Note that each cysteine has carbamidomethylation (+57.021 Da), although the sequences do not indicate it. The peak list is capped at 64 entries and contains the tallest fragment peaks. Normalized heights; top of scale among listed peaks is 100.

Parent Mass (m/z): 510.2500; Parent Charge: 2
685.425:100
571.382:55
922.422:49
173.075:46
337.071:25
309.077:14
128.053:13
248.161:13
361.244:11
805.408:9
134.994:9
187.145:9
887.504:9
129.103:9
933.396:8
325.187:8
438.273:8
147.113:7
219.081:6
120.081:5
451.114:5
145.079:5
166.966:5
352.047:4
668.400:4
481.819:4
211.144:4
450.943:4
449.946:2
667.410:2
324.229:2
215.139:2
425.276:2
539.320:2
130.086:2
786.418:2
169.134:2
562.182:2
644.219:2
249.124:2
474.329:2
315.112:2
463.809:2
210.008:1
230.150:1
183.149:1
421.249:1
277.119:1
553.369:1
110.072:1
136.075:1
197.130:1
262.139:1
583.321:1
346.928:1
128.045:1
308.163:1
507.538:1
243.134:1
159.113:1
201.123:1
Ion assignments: 147.113 -> y1 +K, 248.161 -> y2 +T, 361.244 -> y3 +I, 474.329 -> y4 +I, 571.382 -> y5 +P, 685.425 -> y6 +N, 129.103 -> y1-H2O, 130.086 -> y1-NH3, 230.150 -> y2-H2O, 553.369 -> y5-H2O, 667.410 -> y6-H2O, 668.400 -> y6-NH3, 324.229 -> int. PII, 325.187 -> int. NPI, 425.276 -> int. PIIT, 438.273 -> int. NPII
Putative peptide: [Carbamyl]-MCNPIITK 0.90
Mods: carbamylation on the N-terminus
Precursor mass error: -8.4 ppm
Explained intensity: 46%
From protein: Heat shock 70 kDa protein 1-like (HSPA1L, P34931)
Species: Homo sapiens
Observed mass: 1018.485 Da

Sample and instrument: Origin (species): Homo sapiens. Peptides were fragmented with HCD.